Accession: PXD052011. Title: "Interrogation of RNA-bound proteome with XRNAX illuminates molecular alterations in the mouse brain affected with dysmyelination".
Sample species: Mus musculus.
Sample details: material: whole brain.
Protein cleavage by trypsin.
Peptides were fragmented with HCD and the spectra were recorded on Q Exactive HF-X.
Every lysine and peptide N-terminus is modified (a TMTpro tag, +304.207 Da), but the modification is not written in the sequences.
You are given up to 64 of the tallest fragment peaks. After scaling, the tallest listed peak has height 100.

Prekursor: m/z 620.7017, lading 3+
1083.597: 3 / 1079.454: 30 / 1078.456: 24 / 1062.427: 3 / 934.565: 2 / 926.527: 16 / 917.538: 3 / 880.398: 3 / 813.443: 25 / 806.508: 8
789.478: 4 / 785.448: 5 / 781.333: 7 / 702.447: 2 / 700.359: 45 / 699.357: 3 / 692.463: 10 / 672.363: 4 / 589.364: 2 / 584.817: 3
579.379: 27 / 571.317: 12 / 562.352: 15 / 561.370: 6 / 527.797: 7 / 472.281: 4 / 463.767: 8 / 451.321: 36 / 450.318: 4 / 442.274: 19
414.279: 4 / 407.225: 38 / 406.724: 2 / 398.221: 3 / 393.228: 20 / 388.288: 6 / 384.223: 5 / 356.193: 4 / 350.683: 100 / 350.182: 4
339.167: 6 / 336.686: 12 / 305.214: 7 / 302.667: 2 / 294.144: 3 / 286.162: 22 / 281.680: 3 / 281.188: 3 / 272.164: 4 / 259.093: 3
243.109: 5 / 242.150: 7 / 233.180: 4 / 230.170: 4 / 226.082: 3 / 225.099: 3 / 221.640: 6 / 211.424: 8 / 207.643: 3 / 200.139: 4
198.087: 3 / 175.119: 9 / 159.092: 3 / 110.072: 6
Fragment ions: 350.683 is b3^2; 700.359 is b3; 407.225 is b4^2; 451.321 is y1; 579.379 is y2; 813.443 is b4; 286.162 is b2^2; 442.274 is b1; 926.527 is b5; 562.352 is y2-NH3; 571.317 is b2; 692.463 is y3; 463.767 is b5^2; 806.508 is y4; 527.797 is b6^2; 305.214 is intact tag; 242.150 is internal LQ; 221.640 is b1^2; 110.072 is imm H; 561.370 is y2-H2O; 243.109 is internal QN; 785.448 is a4; 414.279 is a1; 672.363 is a3; 356.193 is internal LQN; 789.478 is y4-NH3; 917.538 is y5-NH3; 259.093 is internal EE; 584.817 is b7^2; 281.680 is y2-NH3^2; 398.221 is b4-H2O^2; 934.565 is y5
Candidates, best first:
  HEEILQNLQK (0.99)
PTMs: only the fixed ones; Molecular formula: C70[13C]14H140N18[15N]4O24; Calculated mass: 1859.0762 Da; Source protein: CAP-Gly domain-containing linker protein 1 (Clip1, Q922J3); Precursor neutral mass: 1859.083 Da; Residues the ladder does not order: none